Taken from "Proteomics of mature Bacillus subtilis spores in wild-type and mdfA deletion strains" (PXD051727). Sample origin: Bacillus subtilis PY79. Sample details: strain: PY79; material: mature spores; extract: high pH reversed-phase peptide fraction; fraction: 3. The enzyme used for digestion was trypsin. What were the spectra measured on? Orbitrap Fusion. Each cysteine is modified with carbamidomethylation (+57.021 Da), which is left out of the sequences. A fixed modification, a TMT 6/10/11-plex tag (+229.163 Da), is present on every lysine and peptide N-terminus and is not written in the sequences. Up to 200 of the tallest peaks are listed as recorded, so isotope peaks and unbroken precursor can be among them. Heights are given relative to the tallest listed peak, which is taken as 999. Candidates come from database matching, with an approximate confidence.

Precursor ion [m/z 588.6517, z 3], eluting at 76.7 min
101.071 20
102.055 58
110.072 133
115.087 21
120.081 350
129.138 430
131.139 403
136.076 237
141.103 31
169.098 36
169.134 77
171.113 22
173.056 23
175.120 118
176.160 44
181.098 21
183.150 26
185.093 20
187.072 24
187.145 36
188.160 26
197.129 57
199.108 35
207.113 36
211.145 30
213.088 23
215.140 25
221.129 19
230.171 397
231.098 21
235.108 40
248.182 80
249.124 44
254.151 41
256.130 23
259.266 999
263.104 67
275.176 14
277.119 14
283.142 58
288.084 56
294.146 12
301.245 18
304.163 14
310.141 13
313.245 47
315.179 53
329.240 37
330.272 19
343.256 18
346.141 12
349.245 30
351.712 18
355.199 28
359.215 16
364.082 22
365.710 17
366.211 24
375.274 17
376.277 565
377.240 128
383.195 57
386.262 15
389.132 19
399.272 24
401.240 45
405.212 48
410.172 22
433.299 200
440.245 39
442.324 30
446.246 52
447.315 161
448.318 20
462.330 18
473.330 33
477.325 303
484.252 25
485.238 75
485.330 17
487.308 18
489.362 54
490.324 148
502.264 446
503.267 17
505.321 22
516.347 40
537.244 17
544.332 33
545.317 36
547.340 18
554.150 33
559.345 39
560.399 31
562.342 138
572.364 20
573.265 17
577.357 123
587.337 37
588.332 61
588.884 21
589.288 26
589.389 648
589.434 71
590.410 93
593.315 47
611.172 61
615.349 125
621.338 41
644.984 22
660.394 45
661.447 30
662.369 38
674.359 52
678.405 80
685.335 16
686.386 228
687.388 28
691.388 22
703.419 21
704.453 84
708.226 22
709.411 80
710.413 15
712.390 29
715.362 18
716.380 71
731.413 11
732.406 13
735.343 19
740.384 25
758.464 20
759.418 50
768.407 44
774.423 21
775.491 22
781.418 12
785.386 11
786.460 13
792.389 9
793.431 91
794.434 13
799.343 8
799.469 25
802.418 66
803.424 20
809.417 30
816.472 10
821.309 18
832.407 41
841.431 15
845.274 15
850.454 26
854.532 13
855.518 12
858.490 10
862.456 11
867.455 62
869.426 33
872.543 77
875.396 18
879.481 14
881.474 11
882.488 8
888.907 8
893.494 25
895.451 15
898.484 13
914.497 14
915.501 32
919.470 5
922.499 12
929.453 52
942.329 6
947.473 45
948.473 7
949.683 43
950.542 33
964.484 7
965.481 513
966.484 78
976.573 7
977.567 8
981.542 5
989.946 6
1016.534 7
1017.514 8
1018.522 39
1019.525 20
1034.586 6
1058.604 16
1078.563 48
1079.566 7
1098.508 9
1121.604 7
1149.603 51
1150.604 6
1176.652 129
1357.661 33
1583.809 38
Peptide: FISTN[Deamidated]GDIAIPTER
Match probability: 0.99
Modified residues: deamidation on N5; Explained intensity: 36%; Backbone bonds with an ion: 13 of 13; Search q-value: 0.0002; Species: Bacillus subtilis
Assigned peaks: b7 at 965.48, y4 at 502.26, reporter at 129.14, reporter at 131.14, tag ion at 230.17, F immonium at 120.08, y6 at 686.39, b2 at 490.32, b1 at 377.24, y5 at 615.35, b3 at 577.36, y1 at 175.12, b5 at 793.43, b4 at 678.41, b7+i at 966.48, y4-17 at 485.24, E immonium at 102.06, internal N[Deamidated]GD at 288.08, b9 at 1149.60, b8 at 1078.56, y3 at 405.21, b7-18 at 947.47, b4-18 at 660.39, b3-18 at 559.35, a1 at 349.25, y6+i at 687.39, b6 at 850.45, y7 at 799.47, y4-18 at 484.25, internal TN[Deamidated]GD at 389.13, a2 at 462.33, y4+i at 503.27, y2 at 304.16, y8 at 914.50, b5+i at 794.43, b7-18+i at 948.47, a9 at 1121.60, b8+i at 1079.57, b9+i at 1150.60